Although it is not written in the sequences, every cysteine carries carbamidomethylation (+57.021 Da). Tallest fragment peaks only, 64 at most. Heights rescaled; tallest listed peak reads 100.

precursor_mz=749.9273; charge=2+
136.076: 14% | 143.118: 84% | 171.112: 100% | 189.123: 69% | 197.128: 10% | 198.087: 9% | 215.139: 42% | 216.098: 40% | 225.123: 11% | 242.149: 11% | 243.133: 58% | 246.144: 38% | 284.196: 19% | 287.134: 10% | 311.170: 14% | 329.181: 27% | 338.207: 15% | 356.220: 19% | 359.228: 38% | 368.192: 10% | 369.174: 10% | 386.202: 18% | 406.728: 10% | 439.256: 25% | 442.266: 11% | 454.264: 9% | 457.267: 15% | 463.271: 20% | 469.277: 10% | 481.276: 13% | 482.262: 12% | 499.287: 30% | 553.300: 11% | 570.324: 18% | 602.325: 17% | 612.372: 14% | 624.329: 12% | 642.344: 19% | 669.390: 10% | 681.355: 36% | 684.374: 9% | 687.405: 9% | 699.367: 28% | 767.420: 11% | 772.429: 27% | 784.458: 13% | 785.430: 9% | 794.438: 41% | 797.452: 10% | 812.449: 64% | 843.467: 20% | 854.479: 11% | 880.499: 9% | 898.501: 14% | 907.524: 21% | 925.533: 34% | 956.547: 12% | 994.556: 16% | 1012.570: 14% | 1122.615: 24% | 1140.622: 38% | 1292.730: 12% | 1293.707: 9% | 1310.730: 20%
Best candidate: ELLTGQGILSQIGLG
Conf.: 99%
Not ruled out: -
Elemental formula: C66H115N17O22; Bond coverage: 11 of 14; Observed mass: 1497.840 Da; Order not fixed by the main ion series: E1-L2, G5-Q6, L14-G15
Ions assigned: {"y2-H2O": 171.11, "y2": 189.12, "int. SQ-H2O": 198.09, "a2": 215.14, "int. SQ": 216.10, "b2-H2O": 225.12, "int. QI": 242.15, "b2": 243.13, "y3": 246.14, "int. GIL": 284.20, "int. TGQ": 287.13, "int. LSQ-H2O": 311.17, "int. LSQ": 329.18, "b3-H2O": 338.21, "b3": 356.22, "y4": 359.23, "int. SQIG": 386.20, "b4-H2O": 439.26, "int. ILSQ": 442.27, "b4": 457.27, "b6-H2O": 624.33, "b6": 642.34, "y7-H2O": 669.39, "b7-H2O": 681.36, "y7": 687.41, "b7": 699.37, "a8": 784.46, "b8-H2O": 794.44, "b8": 812.45, "b9-H2O": 907.52, "b9": 925.53, "b10-H2O": 994.56, "b10": 1012.57, "b11-H2O": 1122.62, "b11": 1140.62, "b13-H2O": 1292.73, "b13-NH3": 1293.71, "b13": 1310.73}

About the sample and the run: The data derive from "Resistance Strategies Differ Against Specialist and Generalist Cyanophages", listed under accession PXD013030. Recorded for this sample: organism: Synechococcus; treatment: cyanophage infection. Enzymatic digestion was performed using trypsin. Mass spectrometer: Q Exactive. Fragmentation method: HCD.